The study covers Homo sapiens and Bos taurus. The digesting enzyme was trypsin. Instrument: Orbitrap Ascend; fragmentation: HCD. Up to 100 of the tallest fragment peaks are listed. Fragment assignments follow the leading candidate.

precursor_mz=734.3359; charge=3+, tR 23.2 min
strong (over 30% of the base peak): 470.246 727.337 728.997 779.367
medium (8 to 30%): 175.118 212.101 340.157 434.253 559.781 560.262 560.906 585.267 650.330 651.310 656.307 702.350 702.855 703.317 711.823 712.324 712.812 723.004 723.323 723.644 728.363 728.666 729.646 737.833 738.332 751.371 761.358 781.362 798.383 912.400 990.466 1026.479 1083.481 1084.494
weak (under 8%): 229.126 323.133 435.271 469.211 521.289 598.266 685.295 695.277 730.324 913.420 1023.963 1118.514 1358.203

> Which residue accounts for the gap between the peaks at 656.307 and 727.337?
That is a gap of 71.030, so it matches alanine (A) (residue mass 71.037).

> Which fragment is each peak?
y(1) (175.12), y(4) (470.25), y(5) (585.27), y(6) (656.31), y(7) (727.34), y(8) (798.38), y(10) (1026.48), y(11) (1083.48), y(14)^2+ (711.82), b(1) (434.25), b(2) (521.29), b(3) (650.33), b(4) (779.37), b(6) (990.47), b(7) (1118.51), y(8)-NH3 (781.36), y(14)-NH3^2+ (703.32), b(4)-H2O (761.36), a(4) (751.37), precursor-NH3^3+ (728.67), internal-PN (212.10)

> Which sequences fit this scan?
(tmtpro)-ESEEPNQGNNAAADTGHR - very strong

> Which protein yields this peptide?
Nuclear exosome regulator NRDE2 (NRDE2, Q9H7Z3, Homo sapiens), residues 131 to 148.

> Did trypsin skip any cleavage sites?
Count: 0.

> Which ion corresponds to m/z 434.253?
That peak, m/z 434.253, is b(1): the first residue (E), charge 1+.

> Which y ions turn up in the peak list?
y1, y4, y5, y6, y7, y8, y10, y11 and y14.